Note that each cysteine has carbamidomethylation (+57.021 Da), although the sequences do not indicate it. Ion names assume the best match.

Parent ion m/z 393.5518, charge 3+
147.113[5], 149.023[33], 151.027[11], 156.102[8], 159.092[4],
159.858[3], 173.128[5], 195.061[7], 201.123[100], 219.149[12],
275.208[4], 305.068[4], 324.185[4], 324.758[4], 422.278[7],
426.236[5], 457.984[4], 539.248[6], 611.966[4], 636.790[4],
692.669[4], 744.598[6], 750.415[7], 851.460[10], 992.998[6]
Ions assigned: 147.113 is y1 | 201.123 is a2 | 275.208 is y2 | 422.278 is y3 | 426.236 is y7^2 | 750.415 is y6 | 851.460 is y7
Ranking:
1) DIVTDNVFKK (90%)
Chemical formula: C53H87N13O17
Theoretical neutral mass: 1177.6343 Da
Precursor mass error: -0.6 ppm
Matched intensity: 52%
Bonds covered: 5 of 9
Protein match: Nucleolar protein dao-5 (dao-5, Q9XVS4)
Residues: 49-58
Order taken from the database: D1-V3, D5-V7

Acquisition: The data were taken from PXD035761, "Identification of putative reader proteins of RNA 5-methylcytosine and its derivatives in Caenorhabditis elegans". Source organism: Caenorhabditis elegans. Whole-worm lysate pulldown with biotinylated modified RNA baits; TCEP reduction, iodoacetamide alkylation, Lys-C/trypsin digestion, C18 desalting; nano RP-LC (50 cm EASY-Spray C18, 4 h gradient) on Q Exactive, DDA top-15 HCD; MaxQuant, iBAQ. Conditions of this sample: material: whole worm lysate, RNA bait pulldown; time: gravid adult; medium: NGM plates with E. coli HB101. The digest was prepared with trypsin. The instrument in this experiment was Q Exactive. Multiply charged fragments may be listed at their singly charged m/z, since the data were charge-deconvoluted.